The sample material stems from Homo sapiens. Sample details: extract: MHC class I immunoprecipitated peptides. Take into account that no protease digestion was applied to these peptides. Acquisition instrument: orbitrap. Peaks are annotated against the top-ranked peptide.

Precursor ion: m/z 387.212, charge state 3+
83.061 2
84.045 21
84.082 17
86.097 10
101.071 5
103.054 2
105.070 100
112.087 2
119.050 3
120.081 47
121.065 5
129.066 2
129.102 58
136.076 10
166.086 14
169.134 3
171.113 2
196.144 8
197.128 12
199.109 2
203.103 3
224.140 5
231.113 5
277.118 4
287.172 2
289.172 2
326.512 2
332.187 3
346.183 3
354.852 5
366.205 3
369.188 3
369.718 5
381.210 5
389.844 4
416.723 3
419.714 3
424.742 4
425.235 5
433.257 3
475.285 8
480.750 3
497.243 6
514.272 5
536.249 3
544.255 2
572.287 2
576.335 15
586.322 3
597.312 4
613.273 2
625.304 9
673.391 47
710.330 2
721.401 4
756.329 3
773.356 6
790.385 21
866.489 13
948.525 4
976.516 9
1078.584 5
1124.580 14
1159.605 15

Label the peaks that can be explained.
Q-17 immonium (84.045); K-17 immonium (84.082); L/I immonium (86.097); a1 (101.071); R-17 immonium (112.087); F immonium (120.081); y1 (166.086); b2-18 (224.140); y2-17 (277.118); int(PDR) (369.188); b6^2 (369.718); precursor-18^3 (381.210); b7-18^2 (424.742); b7-17^2 (425.235); int(PDRQ) (497.243); int(PDRQQ) (625.304); b6-17 (721.401); y6-17 (773.356); y6 (790.385); b7 (866.489); b8-18 (976.516)

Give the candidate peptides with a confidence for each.
QLKPDRQQF
Match confidence: 99%
Lower-ranked matches: -

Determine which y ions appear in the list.
y1 and y6.

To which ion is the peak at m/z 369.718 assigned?
m/z 369.718 = b6^2; the first 6 residues (QLKPDR), charge 2+.